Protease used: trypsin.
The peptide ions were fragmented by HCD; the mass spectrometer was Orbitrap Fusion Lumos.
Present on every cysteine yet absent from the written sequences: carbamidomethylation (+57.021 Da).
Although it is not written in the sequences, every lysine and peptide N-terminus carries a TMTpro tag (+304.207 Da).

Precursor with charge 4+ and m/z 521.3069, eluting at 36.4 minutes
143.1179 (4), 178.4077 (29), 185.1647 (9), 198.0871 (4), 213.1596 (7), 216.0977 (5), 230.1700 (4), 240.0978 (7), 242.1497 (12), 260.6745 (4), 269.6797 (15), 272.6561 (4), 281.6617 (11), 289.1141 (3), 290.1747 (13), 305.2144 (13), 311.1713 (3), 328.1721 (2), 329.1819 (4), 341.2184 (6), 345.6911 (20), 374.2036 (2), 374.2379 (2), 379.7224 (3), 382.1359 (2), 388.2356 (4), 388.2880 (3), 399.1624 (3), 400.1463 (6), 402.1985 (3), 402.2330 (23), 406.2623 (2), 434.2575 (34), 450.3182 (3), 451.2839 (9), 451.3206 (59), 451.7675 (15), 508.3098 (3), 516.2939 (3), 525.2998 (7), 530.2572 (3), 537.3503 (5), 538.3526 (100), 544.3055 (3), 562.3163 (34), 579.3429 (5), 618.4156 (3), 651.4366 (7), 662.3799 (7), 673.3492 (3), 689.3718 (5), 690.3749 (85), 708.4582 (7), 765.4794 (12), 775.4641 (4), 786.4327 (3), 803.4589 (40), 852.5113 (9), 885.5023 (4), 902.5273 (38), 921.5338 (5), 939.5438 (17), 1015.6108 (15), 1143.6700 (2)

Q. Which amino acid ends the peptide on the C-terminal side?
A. K = lysine.

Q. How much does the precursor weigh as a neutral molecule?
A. 2081.198 Da [(m/z − 1.00728) × 4].

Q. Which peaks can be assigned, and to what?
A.
185.1647 → IV-CO internal
198.0871 → QS-H2O internal
213.1596 → IV internal
216.0977 → QS internal
242.1497 → QI internal
260.6745 → y(2)-H2O++
269.6797 → y(2)++
289.1141 → SSGG internal
305.2144 → whole tag
311.1713 → IQS-H2O internal
329.1819 → IQS internal
341.2184 → QIV internal
374.2379 → y(5)-H2O++
406.2623 → a(1)+
434.2575 → b(1)+
451.3206 → y(1)+
525.2998 → y(8)-H2O++
538.3526 → y(2)+
544.3055 → b(2)-H2O+
562.3163 → b(2)+
651.4366 → y(3)+
662.3799 → a(3)+
673.3492 → b(3)-NH3+
690.3749 → b(3)+
708.4582 → y(4)+
765.4794 → y(5)+
775.4641 → a(4)+
786.4327 → b(4)-NH3+
803.4589 → b(4)+
852.5113 → y(6)+
885.5023 → b(5)-NH3+
902.5273 → b(5)+
921.5338 → y(7)-H2O+
939.5438 → y(7)+
1015.6108 → b(6)+
1143.6700 → b(7)+

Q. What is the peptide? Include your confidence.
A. EQQIVIQSSGGLSK
Estimated confidence: confident, 99%
Could also be: none close